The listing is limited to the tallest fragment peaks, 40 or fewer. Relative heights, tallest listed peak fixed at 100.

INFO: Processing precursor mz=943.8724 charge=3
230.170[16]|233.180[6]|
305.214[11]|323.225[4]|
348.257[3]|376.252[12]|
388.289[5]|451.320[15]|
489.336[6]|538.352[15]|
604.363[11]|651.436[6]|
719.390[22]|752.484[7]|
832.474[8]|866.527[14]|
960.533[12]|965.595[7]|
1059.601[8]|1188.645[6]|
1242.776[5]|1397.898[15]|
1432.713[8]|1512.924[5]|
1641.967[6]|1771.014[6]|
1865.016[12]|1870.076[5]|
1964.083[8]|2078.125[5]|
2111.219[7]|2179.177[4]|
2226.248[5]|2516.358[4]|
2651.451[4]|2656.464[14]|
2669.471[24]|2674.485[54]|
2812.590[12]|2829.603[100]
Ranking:
- (+304.21)-ALDDLQVEEDK(+304.21)VNTLSK(+304.21) (almost certain)
Monoisotopic mass: 2828.5953 Da
Matched intensity: 70%
Source protein: Myosin heavy chain, cardiac muscle isoform isoform X3 (LOC103050634, A0A9F2QWV4)
Residues: 1096-1112
Taxon: Python bivittatus
Peptide ends: one end was not made by the enzyme
Annotated peaks: 451.320: y1 | 538.352: y2 | 651.436: y3 | 752.484: y4 | 866.527: y5 | 965.595: y6 | 1397.898: y7 | 1512.924: y8 | 1641.967: y9 | 1771.014: y10 | 1870.076: y11 | 2111.219: y13 | 2226.248: y14 | 376.252: b1 | 489.336: b2 | 604.363: b3 | 719.390: b4 | 832.474: b5 | 960.533: b6 | 1059.601: b7 | 1188.645: b8 | 1432.713: b10 | 1865.016: b11 | 1964.083: b12 | 2078.125: b13 | 2179.177: b14 | 348.257: a1 | 2829.603: prec | 305.214: whole tag

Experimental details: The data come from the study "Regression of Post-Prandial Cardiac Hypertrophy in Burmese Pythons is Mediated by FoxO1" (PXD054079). Material from Python bivittatus was analysed. Conditions of this sample: material: heart ventricle tissue; mixed: pooled feeding timepoints (TMT multiplex). The protease used was trypsin. MS instrument: Q Exactive HF-X. Charge deconvolution was applied to those fragments whose charge was readable.